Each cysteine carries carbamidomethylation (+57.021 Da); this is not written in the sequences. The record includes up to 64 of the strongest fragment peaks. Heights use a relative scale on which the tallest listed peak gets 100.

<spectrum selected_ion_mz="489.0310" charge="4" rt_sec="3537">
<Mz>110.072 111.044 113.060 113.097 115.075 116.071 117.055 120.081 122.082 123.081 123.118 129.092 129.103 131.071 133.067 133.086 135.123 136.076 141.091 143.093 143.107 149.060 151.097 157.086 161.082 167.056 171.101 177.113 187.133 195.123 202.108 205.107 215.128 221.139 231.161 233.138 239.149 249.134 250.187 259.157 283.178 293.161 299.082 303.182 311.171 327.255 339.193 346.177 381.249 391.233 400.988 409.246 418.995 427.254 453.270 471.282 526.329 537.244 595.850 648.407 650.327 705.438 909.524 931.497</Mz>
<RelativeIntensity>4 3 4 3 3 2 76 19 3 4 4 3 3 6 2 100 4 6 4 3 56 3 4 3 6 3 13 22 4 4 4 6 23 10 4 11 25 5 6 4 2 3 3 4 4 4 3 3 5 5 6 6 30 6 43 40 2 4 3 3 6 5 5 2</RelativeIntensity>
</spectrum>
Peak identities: 110.07 = Imm-H | 120.08 = Imm-F | 135.12 = y1-18 | 136.08 = Imm-Y | 250.19 = y2 | 537.24 = b5 | 595.85 = y11^2 | 648.41 = y5 | 650.33 = b6 | 705.44 = y6 | 909.52 = y8 | 931.50 = b9
Likeliest peptide: LNDGHLIPALGFGTYK(+6)PK(+6) (0.70)

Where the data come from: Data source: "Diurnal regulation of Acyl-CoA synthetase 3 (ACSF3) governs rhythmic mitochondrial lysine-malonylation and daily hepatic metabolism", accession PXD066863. Sample origin: Mus musculus. The sample: material: liver; genotype: Acsf3 knockdown (sh-Acsf3); time: 21 hour; extract: anti-malonyl-lysine antibody enrichment; spike-in: heavy SILAC liver reference mix. Digested with trypsin. Fragment spectra were generated by HCD and measured on Orbitrap Exploris 480.